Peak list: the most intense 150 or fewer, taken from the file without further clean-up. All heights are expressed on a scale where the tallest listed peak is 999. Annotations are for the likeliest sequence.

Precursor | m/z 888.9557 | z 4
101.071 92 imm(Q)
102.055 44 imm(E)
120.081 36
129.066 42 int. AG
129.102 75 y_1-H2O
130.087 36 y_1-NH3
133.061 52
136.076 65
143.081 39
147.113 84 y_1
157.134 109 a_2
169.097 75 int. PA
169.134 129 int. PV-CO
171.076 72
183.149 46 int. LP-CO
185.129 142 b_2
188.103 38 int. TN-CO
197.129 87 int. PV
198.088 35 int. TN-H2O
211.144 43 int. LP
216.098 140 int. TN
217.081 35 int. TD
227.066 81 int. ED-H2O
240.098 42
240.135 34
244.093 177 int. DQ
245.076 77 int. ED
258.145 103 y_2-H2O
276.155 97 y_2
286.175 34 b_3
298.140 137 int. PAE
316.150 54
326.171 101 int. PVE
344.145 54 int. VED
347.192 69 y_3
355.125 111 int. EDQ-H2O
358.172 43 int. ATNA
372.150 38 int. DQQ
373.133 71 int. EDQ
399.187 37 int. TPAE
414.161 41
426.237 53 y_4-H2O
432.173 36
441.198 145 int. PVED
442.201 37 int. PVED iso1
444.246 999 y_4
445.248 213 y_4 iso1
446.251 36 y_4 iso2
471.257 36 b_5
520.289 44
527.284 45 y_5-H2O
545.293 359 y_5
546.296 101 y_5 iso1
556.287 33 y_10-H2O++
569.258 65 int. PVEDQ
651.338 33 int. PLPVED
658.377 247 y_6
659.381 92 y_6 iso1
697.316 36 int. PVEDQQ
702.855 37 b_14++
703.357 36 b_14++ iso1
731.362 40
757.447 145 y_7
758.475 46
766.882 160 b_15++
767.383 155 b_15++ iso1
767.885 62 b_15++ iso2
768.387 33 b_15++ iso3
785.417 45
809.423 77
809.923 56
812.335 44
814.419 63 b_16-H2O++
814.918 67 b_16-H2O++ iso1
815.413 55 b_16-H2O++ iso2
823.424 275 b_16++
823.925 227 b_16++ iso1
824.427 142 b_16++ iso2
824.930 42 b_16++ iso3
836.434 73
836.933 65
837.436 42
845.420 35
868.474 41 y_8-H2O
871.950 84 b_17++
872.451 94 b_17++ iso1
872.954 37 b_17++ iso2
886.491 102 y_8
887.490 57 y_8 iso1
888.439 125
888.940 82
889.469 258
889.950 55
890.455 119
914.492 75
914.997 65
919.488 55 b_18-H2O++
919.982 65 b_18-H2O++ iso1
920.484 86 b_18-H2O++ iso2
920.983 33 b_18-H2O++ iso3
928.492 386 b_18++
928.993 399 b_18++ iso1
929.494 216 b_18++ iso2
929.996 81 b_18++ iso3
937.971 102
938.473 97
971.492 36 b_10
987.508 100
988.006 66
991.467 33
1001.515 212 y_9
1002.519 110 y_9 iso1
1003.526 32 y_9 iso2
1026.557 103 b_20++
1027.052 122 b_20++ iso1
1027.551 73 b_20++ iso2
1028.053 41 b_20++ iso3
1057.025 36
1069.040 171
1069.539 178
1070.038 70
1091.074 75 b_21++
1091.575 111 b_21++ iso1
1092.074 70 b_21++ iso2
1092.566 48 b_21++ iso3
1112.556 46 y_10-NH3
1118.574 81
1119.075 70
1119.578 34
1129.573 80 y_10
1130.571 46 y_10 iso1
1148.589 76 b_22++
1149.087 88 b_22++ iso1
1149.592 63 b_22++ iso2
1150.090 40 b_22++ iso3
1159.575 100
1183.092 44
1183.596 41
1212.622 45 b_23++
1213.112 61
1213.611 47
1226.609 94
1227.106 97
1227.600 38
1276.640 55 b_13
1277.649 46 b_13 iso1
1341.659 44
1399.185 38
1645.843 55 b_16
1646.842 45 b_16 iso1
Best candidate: IATNAGATDRPAHQQLPLPVEDQQDEVLTPAEK
Posterior probability: 99%
Other candidates: n/a
Elemental formula: C152H246N44O54; Error: +2.3 ppm; Explained intensity: 74%; Backbone bonds with an ion: 23 of 32; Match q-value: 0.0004; Observed mass: 3551.794 Da; Residues whose order the peaks leave open: I1-A2, N4-A5, G6-R10, P11-H13, P19-V20

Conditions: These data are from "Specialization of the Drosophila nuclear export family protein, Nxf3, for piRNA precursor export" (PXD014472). The sample analysed here came from Drosophila melanogaster. The sample: strain: w1118; material: ovary; genotype: wild type (control); time: 3-5 days old; treatment: Nxf3 immunoprecipitation; extract: anti-Nxf3 immunoprecipitate, on-bead trypsin digest. Digestion of the proteins employed trypsin. The fragmentation method was HCD, and the measurements were made on Q Exactive HF.